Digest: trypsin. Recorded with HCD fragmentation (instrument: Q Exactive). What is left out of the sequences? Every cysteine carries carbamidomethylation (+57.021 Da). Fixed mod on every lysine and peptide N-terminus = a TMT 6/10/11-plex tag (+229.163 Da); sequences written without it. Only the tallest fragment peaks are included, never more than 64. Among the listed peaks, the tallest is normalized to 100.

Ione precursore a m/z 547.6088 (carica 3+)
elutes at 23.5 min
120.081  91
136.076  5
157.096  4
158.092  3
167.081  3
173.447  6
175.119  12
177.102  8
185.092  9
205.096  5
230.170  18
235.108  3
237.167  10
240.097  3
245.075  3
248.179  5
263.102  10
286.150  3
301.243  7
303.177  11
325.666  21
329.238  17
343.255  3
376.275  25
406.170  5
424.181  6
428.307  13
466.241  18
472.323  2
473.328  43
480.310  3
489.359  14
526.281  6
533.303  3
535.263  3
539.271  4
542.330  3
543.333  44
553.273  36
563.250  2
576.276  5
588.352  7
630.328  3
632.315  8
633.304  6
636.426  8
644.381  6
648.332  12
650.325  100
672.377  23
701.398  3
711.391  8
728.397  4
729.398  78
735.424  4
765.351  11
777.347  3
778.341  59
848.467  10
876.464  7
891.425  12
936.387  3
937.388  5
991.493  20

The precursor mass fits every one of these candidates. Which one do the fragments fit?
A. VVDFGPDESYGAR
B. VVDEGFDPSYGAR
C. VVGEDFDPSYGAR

Candidate B. Matched b and y ions: 7 for A, 14 for B and 12 for C.

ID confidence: 0.99
Fragment ions: 175.119: y1, 303.177: y3, 466.241: y4, 553.273: y5, 650.325: y6, 325.666: y6++, 765.351: y7, 329.238: b1, 428.307: b2, 543.333: b3, 672.377: b4, 729.398: b5, 876.464: b6, 991.493: b7, 158.092: y1-NH3, 286.150: y3-NH3, 535.263: y5-H2O, 632.315: y6-H2O, 633.304: y6-NH3, 711.391: b5-H2O, 301.243: a1, 644.381: a4, 701.398: a5, 848.467: a6, 157.096: internal PS-CO, 167.081: internal PS-H2O, 177.102: internal GF-CO, 185.092: internal PS, 205.096: internal GF, 235.108: internal FD-CO, 245.075: internal DE, 263.102: internal FD, 120.081: immonium F, 136.076: immonium Y, 230.170: cleaved tag